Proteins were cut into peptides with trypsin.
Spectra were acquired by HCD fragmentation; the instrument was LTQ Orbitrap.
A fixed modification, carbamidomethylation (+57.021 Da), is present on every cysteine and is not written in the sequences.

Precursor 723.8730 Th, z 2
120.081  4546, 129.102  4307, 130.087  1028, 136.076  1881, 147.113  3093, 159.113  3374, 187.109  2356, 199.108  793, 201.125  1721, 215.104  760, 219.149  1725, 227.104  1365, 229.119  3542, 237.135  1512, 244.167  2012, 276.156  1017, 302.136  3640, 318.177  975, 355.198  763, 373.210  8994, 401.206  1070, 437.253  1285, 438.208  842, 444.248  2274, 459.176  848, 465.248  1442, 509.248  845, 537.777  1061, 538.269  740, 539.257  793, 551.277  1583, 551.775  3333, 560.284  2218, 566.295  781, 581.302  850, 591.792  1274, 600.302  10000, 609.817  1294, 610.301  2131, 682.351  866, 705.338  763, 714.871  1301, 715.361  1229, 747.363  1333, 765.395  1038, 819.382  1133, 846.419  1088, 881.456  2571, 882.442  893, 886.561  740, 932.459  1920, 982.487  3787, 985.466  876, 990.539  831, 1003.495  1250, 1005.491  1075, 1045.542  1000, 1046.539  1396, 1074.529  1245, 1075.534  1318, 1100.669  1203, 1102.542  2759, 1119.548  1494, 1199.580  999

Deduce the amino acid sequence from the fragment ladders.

The precursor sits at m/z 723.8730 with charge 2+, so the neutral mass is 1445.731 Da.

The y ions, taken from the C-terminus, build up from water plus a proton (19.018):
y1 147.113: +128.095 = K
y2 276.156: +129.043 = E
y3 373.210: +97.054 = P
y4 444.248: +71.038 = A
y5 581.302: +137.054 = H
y6 682.351: +101.049 = T
y8 881.456: +199.105 = possibly A + Q
y9 982.487: +101.031 = T
y10 1119.548: +137.061 = H
The whole peptide (MH+) lies 327.19 above the last y ion, matching an unassigned stretch

b ions: N-terminus first, starting mass one proton (1.007):
b2 229.119: +228.112 = possibly D + L/I, or E + V, or M + P
b4 465.248: +236.129 = possibly H + V
b5 566.295: +101.047 = T
b7 765.395: +199.100 = possibly A + Q
b9 1003.495: +238.100 = possibly H + T
b10 1074.529: +71.034 = A
Last b ion to MH+ minus water: 354.20 = an unassigned stretch

b 229.119 plus y 1119.548 differs from the neutral mass plus two protons by 99.08 = V

The steps fix <228.112>VHT<199.100>THAPEK, where a mass stands for residues that they leave open.

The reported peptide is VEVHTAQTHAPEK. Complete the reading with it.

228.112 = VE (calculated 228.111)
199.100 = AQ (calculated 199.096)
Peptide mass: 1445.726 Da (calculated).

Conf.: firm, 99%
Peak identities:
373.210	y3
129.102	y1-H2O
982.487	y9
229.119	b2
551.775	y10-NH3^2
147.113	y1
1102.542	y10-NH3
881.456	y8
444.248	y4
560.284	y10^2
201.125	a2
551.277	y10-H2O^2
237.135	int(VH)
1119.548	y10
465.248	b4
1046.539	a10
227.104	int(PE)
1075.534	b10 13C
714.871	parent-H2O^2
609.817	y11^2
437.253	a4
1003.495	b9
1074.529	b10
715.361	parent-NH3^2
537.777	b10^2
765.395	b7
130.087	y1-NH3
276.156	y2
985.466	b9-H2O
682.351	y6
581.302	y5
438.208	int(HTAQ)
199.108	int(PE-CO)
566.295	b5
355.198	y3-H2O